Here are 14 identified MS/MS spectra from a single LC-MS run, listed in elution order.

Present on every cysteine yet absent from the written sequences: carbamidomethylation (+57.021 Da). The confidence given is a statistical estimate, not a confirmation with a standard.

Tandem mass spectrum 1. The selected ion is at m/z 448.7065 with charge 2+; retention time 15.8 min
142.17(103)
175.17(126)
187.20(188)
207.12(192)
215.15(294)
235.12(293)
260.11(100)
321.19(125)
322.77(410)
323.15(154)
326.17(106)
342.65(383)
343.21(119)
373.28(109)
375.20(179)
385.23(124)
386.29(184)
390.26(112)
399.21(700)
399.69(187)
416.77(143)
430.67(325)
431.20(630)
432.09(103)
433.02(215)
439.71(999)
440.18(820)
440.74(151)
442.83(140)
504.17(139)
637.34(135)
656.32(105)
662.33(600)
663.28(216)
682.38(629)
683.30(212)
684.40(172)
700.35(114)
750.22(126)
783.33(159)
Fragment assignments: y(1) +R (175.17), y(6) (662.33), b(2) +FS (235.12), a(2) (207.12), y(3) or b(4)-18 (375.20), y(4) or b(5)-18 (504.17), precursor-18(2+) (439.71), y(6) M+1 (663.28)
Match: FSSAEEAR [highly likely]
Modifications: none
Calculated monoisotopic mass: 895.4036 Da
From protein: RRM domain-containing protein (AB1Y20_020803, A0AB34JYN6)

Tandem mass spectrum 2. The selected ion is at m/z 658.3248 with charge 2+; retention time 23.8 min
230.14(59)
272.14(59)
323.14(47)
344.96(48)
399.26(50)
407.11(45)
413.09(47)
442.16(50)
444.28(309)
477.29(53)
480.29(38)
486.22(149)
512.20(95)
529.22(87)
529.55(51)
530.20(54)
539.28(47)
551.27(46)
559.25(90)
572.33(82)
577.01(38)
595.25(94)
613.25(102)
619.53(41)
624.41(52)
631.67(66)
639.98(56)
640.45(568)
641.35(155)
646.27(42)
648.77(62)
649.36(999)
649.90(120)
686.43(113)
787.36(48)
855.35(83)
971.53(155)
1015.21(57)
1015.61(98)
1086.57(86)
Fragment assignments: y(4) (444.28), y(5) +Q (572.33), y(6) +N (686.43), y(7) +T (787.36), y(9) +PS (971.53), y(9)(2+) (486.22), y(10) +D (1086.57), b(2) +QT (230.14), b(4) +DP (442.16), b(5) +S (529.22), y(9)-18(2+) (477.29), b(5)-17 (512.20), b(6)-17 (613.25), b(8)-17 (855.35), precursor-18(2+) (649.36)
Match: QTDPSTNQPLSK [almost certain]
Modifications: none
Calculated monoisotopic mass: 1314.6416 Da
From protein: U-box domain-containing protein (AB1Y20_018222, A0AB34JQ26)

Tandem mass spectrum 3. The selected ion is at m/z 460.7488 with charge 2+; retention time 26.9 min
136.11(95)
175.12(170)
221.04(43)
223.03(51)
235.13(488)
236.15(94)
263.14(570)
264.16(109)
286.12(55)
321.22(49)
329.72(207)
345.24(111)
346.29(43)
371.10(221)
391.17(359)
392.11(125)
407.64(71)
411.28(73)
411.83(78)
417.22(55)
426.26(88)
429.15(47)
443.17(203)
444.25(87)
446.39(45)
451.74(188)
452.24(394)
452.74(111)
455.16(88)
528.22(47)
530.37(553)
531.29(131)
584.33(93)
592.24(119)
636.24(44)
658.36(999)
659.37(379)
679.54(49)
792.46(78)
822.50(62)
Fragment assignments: y(1) +R (175.12), y(3) +GL (345.24), y(5) +AN (530.37), y(6) +Q (658.36), y(6)(2+) (329.72), y(7)(2+) +Y (411.28), b(2) +VY (263.14), b(3) +Q (391.17), a(2) (235.13), precursor-18(2+) (452.24), Y immonium (136.11), b(3) M+1 (392.11), y(5) M+1 (531.29), y(6) M+1 (659.37)
Match: VYQANGLR [almost certain]
Modifications: none
Calculated monoisotopic mass: 919.4876 Da
From protein: Uncharacterized protein (AB1Y20_012737, A0AB34ILH2)

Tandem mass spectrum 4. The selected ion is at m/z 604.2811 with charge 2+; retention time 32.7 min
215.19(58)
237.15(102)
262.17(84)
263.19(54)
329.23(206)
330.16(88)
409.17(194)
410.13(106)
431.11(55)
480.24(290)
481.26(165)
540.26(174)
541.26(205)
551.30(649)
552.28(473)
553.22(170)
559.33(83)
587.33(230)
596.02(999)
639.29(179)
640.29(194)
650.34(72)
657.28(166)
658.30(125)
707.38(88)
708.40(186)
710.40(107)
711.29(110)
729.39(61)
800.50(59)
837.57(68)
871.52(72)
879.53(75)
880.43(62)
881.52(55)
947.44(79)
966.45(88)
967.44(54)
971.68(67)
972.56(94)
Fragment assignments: y(2) +SR (262.17), y(3) +M[+15.9949] (409.17), y(4) +A (480.24), y(5) +A (551.30), y(6) +V (650.34), y(7) +G (707.38), b(6) (657.28), y(9)-18 (947.44), b(5)-18 (540.26), b(6)-18 (639.29), b(7)-18 (710.40), a(2) (215.19)
Match: ELEEGVAAM[+15.9949]SR [almost certain]
Modifications: oxidation on M9
Calculated monoisotopic mass: 1206.5551 Da
From protein: aspartate-semialdehyde dehydrogenase (AB1Y20_021501, A0AB34JIF0)

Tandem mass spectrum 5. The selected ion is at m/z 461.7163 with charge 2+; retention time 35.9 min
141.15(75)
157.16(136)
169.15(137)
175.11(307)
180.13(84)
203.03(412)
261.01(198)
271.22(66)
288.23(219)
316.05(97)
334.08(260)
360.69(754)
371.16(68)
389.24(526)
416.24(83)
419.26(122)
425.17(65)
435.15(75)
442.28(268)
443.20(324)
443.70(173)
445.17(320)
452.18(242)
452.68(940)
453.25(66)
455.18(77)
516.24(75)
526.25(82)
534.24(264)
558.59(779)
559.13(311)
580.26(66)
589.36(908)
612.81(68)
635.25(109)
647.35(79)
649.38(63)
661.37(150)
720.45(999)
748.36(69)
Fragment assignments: y(2) +LR (288.23), y(3) +T (389.24), y(5) +EA (589.36), y(6) +M (720.45), y(6)(2+) (360.69), b(2) +SD (203.03), b(3) +M (334.08), b(5) +EA (534.24), b(6) +T (635.25), b(7) +L (748.36), y(1)-18 (157.16), y(2)-17 (271.22), y(3)-18 (371.16), y(4)-18 (442.28), b(3)-18 (316.05), b(4)-18 (445.17), b(5)-18 (516.24), a(4) (435.15), y(1) or a(2) (175.11), precursor-18(2+) (452.68)
Match: SDMEATLR [almost certain]
Modifications: none
Calculated monoisotopic mass: 921.4226 Da
From protein: Kinesin motor domain-containing protein (AB1Y20_009661, A0AB34K2N5)

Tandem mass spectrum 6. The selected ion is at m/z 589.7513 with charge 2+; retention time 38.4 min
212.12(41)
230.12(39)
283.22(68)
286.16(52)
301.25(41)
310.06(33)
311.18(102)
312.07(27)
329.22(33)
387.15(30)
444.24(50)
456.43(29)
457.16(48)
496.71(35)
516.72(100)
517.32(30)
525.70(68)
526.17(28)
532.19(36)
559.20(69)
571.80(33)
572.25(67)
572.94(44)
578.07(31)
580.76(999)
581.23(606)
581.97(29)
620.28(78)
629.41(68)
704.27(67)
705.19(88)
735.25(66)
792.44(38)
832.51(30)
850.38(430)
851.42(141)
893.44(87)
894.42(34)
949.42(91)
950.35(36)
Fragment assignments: y(2) +YK (310.06), y(3) +M[+15.9949] (457.16), y(4) +Y (620.28), y(5) +D (735.25), y(6) +D (850.38), y(7) +V (949.42), y(8)(2+) +T (525.70), b(3) +AGT (230.12), b(4) +V (329.22), b(5) +D (444.24), b(6) +D (559.20), y(8)-18(2+) (516.72), b(3)-18 (212.12), b(4)-18 (311.18), b(7)-18 (704.27), a(4) (301.25), precursor-18(2+) (580.76), y(6) M+1 (851.42), y(7) M+1 (950.35)
Match: AGTVDDYM[+15.9949]YK [almost certain]
Modifications: oxidation on M8
Calculated monoisotopic mass: 1177.4961 Da
From protein: AAA+ ATPase domain-containing protein (AB1Y20_006313, A0AB34J2D3)

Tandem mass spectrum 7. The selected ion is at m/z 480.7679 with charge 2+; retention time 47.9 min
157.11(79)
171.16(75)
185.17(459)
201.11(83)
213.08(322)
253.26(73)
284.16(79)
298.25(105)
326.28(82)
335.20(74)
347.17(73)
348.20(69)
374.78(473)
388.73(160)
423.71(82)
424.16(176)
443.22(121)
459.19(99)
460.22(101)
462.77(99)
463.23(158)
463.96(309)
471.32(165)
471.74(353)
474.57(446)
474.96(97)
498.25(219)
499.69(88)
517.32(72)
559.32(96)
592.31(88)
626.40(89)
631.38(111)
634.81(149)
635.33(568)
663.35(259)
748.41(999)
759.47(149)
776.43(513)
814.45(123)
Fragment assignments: y(3) +MGK (335.20), y(4) +Y (498.25), y(5) +H (635.33), y(6) +L (748.41), y(6)(2+) (374.78), y(7)(2+) +V (424.16), b(2) +LV (213.08), b(3) +L (326.28), b(4) +H (463.23), b(5) +Y (626.40), b(7) +MG (814.45), a(2) (185.17), a(3) (298.25), precursor-18(2+) (471.74)
Match: LVLHYMGK [almost certain]
Modifications: none
Calculated monoisotopic mass: 959.5263 Da
From protein: 60S ribosomal protein L34 (AB1Y20_004793, A0AB34J077)

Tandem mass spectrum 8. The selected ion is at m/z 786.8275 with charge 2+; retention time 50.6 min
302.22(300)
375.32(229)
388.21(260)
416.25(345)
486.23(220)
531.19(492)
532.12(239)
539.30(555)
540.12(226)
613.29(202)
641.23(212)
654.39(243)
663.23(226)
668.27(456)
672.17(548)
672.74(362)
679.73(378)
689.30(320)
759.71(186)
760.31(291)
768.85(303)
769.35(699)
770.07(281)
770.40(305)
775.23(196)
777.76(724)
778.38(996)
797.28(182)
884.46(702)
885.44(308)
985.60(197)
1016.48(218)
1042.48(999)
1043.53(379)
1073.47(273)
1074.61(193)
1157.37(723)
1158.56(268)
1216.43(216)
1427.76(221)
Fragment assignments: y(4) (539.30), y(5) +E (668.27), y(6) +E (797.28), y(7) +S (884.46), y(8) +T (985.60), y(9) +G (1042.48), y(10) +D (1157.37), y(11)(2+) +W (672.17), b(4) (416.25), b(5) +D (531.19), b(7) +GT (689.30), b(10)-18 (1016.48), a(4) (388.21), precursor-18(2+) (777.76), y(4) M+1 (540.12), y(7) M+1 (885.44), y(9) M+1 (1043.53), y(10) M+1 (1158.56)
Match: TGAWDGTSEESYNR [almost certain]
Modifications: none
Calculated monoisotopic mass: 1571.6488 Da
From protein: Uncharacterized protein (AB1Y20_003894, A0AB34J547)

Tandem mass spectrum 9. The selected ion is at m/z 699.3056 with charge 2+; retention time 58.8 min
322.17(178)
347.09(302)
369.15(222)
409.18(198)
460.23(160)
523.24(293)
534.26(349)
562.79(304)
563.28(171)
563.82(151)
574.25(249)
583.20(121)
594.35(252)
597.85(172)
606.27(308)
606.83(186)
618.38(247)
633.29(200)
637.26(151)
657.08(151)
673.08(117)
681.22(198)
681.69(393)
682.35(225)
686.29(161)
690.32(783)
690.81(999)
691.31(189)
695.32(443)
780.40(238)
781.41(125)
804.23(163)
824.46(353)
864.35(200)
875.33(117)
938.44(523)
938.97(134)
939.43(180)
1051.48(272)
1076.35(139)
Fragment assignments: y(2) +FR (322.17), y(3) +S (409.18), y(4) +N (523.24), y(5) +A (594.35), y(6) +T (695.32), y(7) +E (824.46), y(8) +N (938.44), y(9) +L (1051.48), y(10)(2+) +C (606.27), b(3) +DAC (347.09), b(4) +L (460.23), b(5) +N (574.25), b(7) +ET (804.23), b(8) +A (875.33), b(10) +NS (1076.35), b(6)-17 (686.29), precursor-18(2+) (690.32)
Match: DACLNETANSFR [almost certain]
Modifications: only the fixed ones
Calculated monoisotopic mass: 1396.6041 Da
From protein: Heme oxygenase (AB1Y20_020810, A0AB34JZ87)

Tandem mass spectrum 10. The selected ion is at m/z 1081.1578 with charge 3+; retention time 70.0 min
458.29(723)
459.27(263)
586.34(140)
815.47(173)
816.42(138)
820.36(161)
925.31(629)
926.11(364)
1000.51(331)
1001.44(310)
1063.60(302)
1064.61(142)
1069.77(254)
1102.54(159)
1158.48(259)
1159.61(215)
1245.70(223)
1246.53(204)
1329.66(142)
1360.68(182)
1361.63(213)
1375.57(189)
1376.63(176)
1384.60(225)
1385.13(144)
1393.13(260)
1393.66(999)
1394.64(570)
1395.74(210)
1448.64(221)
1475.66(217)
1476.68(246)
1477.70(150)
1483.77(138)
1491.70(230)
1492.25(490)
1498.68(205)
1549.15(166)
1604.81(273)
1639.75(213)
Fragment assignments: y(4) (458.29), y(5) +Q (586.34), y(7) +ND (815.47), y(9) +GQ (1000.51), y(11) +GT (1158.48), y(12) +S (1245.70), y(13) +D (1360.68), y(14) +D (1475.66), y(15)(2+) +Y (820.36), y(17)(2+) +PI (925.31), b(11) (1063.60), b(14) +SNE (1393.66), b(14)-18 or y(26)(2+) (1375.57), y(4) M+1 (459.27), b(11) M+1 (1064.61), y(11) M+1 (1159.61), b(14) M+1 (1394.64), y(14) M+1 (1476.68)
Match: FLSSGGDDGKVSNEPIYDDSGTGQNDQPITK [highly likely]
Modifications: none
Calculated monoisotopic mass: 3240.4695 Da
From protein: Uncharacterized protein (AB1Y20_021338, A0AB34JKZ6)

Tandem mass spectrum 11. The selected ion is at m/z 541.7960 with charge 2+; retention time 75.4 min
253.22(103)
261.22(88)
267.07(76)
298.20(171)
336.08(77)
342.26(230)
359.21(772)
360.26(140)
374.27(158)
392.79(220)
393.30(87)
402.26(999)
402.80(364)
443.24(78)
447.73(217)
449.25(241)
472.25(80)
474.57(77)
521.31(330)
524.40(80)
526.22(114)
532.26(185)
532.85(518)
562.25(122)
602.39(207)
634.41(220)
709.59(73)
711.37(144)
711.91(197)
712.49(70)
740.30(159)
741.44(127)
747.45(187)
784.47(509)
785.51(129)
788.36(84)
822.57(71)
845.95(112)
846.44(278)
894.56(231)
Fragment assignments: y(2) +NK (261.22), y(3) +L (374.27), y(4) +F (521.31), y(5) +L (634.41), y(6) +I (747.45), y(7) +M[+15.9949] (894.56), y(7)(2+) (447.73), b(3) +TSM[+15.9949] (336.08), b(4) +I (449.25), b(5) +L (562.25), b(7) +FL (822.57), precursor-18(2+) (532.85)
Match: TSM[+15.9949]ILFLNK [almost certain]
Modifications: oxidation on M3
Calculated monoisotopic mass: 1081.5842 Da
From protein: Uncharacterized protein (AB1Y20_019981, A0AB34JTT7)

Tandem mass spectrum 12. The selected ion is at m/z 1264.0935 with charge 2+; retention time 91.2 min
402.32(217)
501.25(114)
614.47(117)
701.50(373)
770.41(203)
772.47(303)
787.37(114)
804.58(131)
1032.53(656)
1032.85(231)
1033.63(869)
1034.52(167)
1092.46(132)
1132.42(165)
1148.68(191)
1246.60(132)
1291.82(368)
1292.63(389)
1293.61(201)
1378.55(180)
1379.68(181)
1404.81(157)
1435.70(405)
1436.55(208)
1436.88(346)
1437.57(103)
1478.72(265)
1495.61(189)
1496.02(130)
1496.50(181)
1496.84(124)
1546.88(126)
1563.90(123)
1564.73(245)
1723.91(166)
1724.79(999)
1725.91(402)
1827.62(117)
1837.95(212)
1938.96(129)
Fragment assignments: y(4) (402.32), y(5) +V (501.25), y(6) +L (614.47), y(7) +S (701.50), y(8) +A (772.47), y(10) +PY (1032.53), y(13) +GSD (1291.82), y(14) +S (1378.55), y(15) +G (1435.70), y(16) +Q (1563.90), y(17) +C (1723.91), b(7) (804.58), b(9) +CQ (1092.46), b(14) (1495.61), y(16)-17 (1546.88), b(7)-17 (787.37), b(10)-17 (1132.42), b(14)-17 (1478.72), a(15) (1564.73), y(14) M+1 (1379.68), y(15) M+1 (1436.55)
Match: QVTTCTICQGSGSDPYASLVAGVR [almost certain]
Modifications: only the fixed ones
Calculated monoisotopic mass: 2526.1843 Da
From protein: AtTam37 zinc finger domain-containing protein (AB1Y20_019816, A0AB34JSX2)

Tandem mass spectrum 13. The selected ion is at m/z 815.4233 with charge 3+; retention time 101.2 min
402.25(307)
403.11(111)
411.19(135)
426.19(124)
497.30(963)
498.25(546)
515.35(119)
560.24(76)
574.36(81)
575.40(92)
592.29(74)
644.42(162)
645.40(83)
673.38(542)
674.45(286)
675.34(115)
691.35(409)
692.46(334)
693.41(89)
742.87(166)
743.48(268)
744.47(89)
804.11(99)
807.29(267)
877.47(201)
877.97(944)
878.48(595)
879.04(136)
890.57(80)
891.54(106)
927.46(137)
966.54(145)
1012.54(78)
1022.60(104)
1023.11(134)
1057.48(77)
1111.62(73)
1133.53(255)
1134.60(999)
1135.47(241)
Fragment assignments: y(4) (402.25), y(5) +L (515.35), y(6) +E (644.42), y(7) +V (743.48), y(18)(2+) (877.47), b(5) (592.29), b(6) +V (691.35), y(5)-18 (497.30), b(5)-18 (574.36), b(6)-18 (673.38), y(9) or y(19)(2+) (927.46), y(4) M+1 (403.11), y(6) M+1 (645.40), b(6)-18 M+1 (674.45), y(7) M+1 (744.47)
Match: TFELTVPQGSGSGQQLAVELPSAK [highly likely]
Modifications: none
Calculated monoisotopic mass: 2443.2595 Da
From protein: Uncharacterized protein (AB1Y20_022461, A0AB34JJ19)

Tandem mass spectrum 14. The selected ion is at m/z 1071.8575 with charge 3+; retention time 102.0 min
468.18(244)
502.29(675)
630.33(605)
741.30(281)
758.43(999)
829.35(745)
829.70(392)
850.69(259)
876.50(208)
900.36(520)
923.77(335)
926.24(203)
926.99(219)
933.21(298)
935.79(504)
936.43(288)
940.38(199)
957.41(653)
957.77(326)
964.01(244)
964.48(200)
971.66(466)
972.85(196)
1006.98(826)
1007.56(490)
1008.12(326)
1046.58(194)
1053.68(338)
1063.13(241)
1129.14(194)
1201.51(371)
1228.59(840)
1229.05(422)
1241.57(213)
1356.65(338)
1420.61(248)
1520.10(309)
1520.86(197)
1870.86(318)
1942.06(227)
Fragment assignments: y(4) (502.29), y(5) +Q (630.33), y(6) +Q (758.43), y(7) +A (829.35), y(8) +Q (957.41), y(10) +ML (1201.51), b(12)(2+) (468.18), b(19)(2+) (829.70), b(21)(2+) +AA (900.36), b(22) +A (1870.86), b(22)(2+) (936.43), b(23) +A (1942.06), b(23)(2+) (971.66), b(24)(2+) +A (1006.98), b(26)(2+) +ML (1129.14), b(28)(2+) +QA (1228.59), b(30)(2+) +QQ (1356.65), b(31)(2+) +Q (1420.61), b(33)(2+) +QA (1520.10), y(6)-17 (741.30), y(8)-17 (940.38), b(22)-18(2+) (926.99)
Match: AAVPALGGPGGSADSSYQAAAAAAMLQAQQQQAR [highly likely]
Modifications: none
Calculated monoisotopic mass: 3212.5633 Da
From protein: SAM domain-containing protein (AB1Y20_022936, A0AB34JF68)

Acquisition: The origin of the sample is Prymnesium parvum. Sample details: strain: 12B1; material: lyophilized cell pellet; extract: tryptic peptides (urea/SDS lysate). The digestion used trypsin. MS2 spectra: CID, acquired on Orbitrap Fusion. Low-resolution MS/MS; allow 0.5 m/z on fragment masses.